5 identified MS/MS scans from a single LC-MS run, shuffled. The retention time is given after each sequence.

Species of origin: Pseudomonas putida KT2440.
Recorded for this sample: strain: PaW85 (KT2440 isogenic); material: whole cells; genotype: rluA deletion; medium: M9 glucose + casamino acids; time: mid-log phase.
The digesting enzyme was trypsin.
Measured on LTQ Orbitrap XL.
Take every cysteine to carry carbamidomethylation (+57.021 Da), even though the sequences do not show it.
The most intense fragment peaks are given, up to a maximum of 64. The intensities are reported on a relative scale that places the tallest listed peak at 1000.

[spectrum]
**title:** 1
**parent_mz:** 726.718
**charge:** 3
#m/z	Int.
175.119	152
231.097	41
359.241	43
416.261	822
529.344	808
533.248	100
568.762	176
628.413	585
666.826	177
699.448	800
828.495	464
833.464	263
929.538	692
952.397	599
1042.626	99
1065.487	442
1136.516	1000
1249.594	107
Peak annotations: 175.119 (y1 +R) | 359.241 (y3 +LA) | 416.261 (y4 +G) | 529.344 (y5 +I) | 628.413 (y6 +V) | 699.448 (y7 +A) | 828.495 (y8 +E) | 929.538 (y9 +T) | 1042.626 (y10 +L) | 952.397 (b8) | 1065.487 (b9 +L) | 533.248 (b9^2) | 1136.516 (b10 +A) | 568.762 (b10^2) | 1249.594 (b11 +L) | 666.826 (b12-H2O^2) | 231.097 (internal-TE)
Putative peptide: DILHDQDDLALTEAVIGLAR
Reliability: very high, 99%
Elution time: 243.6 minutes

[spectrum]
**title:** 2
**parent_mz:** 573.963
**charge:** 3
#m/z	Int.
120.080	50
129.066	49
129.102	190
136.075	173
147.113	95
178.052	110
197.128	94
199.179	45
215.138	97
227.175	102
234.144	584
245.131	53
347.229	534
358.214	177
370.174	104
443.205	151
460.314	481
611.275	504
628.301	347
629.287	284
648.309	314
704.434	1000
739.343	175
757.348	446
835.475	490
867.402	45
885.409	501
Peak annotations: 147.113 (y1 +K) | 234.144 (y2 +S) | 347.229 (y3 +L) | 460.314 (y4 +L) | 704.434 (y6 +ML) | 835.475 (y7 +M) | 629.287 (b5) | 757.348 (b6 +Q) | 885.409 (b7 +Q) | 443.205 (b7^2) | 129.102 (y1-H2O) | 611.275 (b5-H2O) | 739.343 (b6-H2O) | 370.174 (b6-H2O^2) | 867.402 (b7-H2O) | 215.138 (a2) | 199.179 (internal-LL-CO) | 227.175 (internal-LL) | 245.131 (internal-ML) | 358.214 (internal-MLL)
Putative peptide: EIRDDQQMMLLLSK
Reliability: very high, 99%
Elution time: 160.5 minutes

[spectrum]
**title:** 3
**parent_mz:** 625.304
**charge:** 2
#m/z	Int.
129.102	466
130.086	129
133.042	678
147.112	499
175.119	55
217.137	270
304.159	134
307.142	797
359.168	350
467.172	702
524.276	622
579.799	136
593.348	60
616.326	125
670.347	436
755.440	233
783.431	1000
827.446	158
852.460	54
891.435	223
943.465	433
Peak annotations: 147.112 (y1 +K) | 307.142 (y2 +C) | 467.172 (y3 +C) | 891.435 (y7) | 524.276 (y8^2 +R) | 359.168 (b3 +SDR) | 670.347 (b6 +PTL) | 783.431 (b7 +I) | 943.465 (b8 +C) | 129.102 (y1-H2O) | 130.086 (y1-NH3) | 755.440 (a7) | 133.042 (C(cam) immonium)
Putative peptide: SDRPTLICCK
Reliability: very high, 99%
Elution time: 58.0 minutes

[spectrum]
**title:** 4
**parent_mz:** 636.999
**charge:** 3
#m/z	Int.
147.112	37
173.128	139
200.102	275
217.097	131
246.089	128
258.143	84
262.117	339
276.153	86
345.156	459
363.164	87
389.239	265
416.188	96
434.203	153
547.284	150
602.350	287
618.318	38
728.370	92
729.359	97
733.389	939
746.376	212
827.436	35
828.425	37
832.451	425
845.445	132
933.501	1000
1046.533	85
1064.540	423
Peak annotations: 147.112 (y1 +K) | 276.153 (y2 +E) | 389.239 (y3 +L) | 602.350 (y5 +NV) | 733.389 (y6 +M) | 832.451 (y7 +V) | 933.501 (y8 +T) | 1064.540 (y9 +M) | 262.117 (b2 +FN) | 363.164 (b3 +T) | 434.203 (b4 +A) | 547.284 (b5 +I) | 618.318 (b6 +A) | 746.376 (b7 +Q) | 845.445 (b8 +V) | 258.143 (y2-H2O) | 1046.533 (y9-H2O) | 345.156 (b3-H2O) | 416.188 (b4-H2O) | 728.370 (b7-H2O) | 729.359 (b7-NH3) | 827.436 (b8-H2O) | 828.425 (b8-NH3) | 200.102 (internal-AQ) | 246.089 (internal-MN)
Putative peptide: FNTAIAQVMTVMNVLEK
Reliability: very high, 99%
Elution time: 258.8 minutes

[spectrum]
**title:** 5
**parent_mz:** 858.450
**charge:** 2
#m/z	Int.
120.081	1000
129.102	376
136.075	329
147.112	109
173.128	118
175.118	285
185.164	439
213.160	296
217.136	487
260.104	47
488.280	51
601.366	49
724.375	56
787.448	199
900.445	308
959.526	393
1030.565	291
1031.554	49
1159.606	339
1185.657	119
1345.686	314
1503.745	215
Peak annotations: 175.118 (y1 +R) | 488.280 (y4 +ELA) | 601.366 (y5 +I) | 787.448 (y6 +W) | 959.526 (y8 +TA) | 1030.565 (y9 +A) | 1159.606 (y10 +E) | 1345.686 (y12 +GE) | 1503.745 (y14 +GT) | 213.160 (b2 +VL) | 185.164 (a2)
Putative peptide: VLGTGEEATAWIELAR
Reliability: very high, 99%
Elution time: 199.1 minutes